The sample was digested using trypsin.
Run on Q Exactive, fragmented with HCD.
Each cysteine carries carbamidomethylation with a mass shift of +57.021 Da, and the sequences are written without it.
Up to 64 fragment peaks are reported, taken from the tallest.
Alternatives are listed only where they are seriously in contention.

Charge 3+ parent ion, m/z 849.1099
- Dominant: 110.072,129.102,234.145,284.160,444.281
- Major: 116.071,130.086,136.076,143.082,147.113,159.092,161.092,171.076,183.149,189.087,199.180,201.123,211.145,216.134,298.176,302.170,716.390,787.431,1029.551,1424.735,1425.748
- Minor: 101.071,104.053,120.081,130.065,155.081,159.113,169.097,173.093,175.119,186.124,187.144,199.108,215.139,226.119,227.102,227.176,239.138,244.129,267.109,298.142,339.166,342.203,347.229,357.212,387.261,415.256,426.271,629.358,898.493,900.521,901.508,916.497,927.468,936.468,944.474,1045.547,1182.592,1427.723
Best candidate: STLIDKYDLSNLH[Oxidation]EIASGGAPLSK
Match probability: 0.70
Neutral mass: 2544.308 Da
Ion assignments: 284.16 is b3-H2O | 110.07 is immonium H | 444.28 is y4 | 129.10 is y1-H2O | 234.15 is y2 | 787.43 is y9 | 302.17 is b3 | 136.08 is immonium Y | 147.11 is y1 | 189.09 is b2 | 130.09 is y1-NH3 | 183.15 is internal PL-CO | 298.18 is internal PLS | 716.39 is y8 | 171.08 is b2-H2O | 211.15 is internal PL | 201.12 is internal LS | 161.09 is a2 | 1029.55 is y11 | 199.18 is internal LI-CO | 216.13 is y2-H2O | 900.52 is y10 | 226.12 is internal GAP | 629.36 is y7 | 215.14 is internal TL | 244.13 is internal DK | 415.26 is b4 | 426.27 is y4-H2O | 342.20 is internal LID | 227.18 is internal LI | 187.14 is internal TL-CO | 936.47 is b8 | 387.26 is a4 | 347.23 is y3 | 169.10 is internal AP | 357.21 is internal IDK | 944.47 is y18²⁺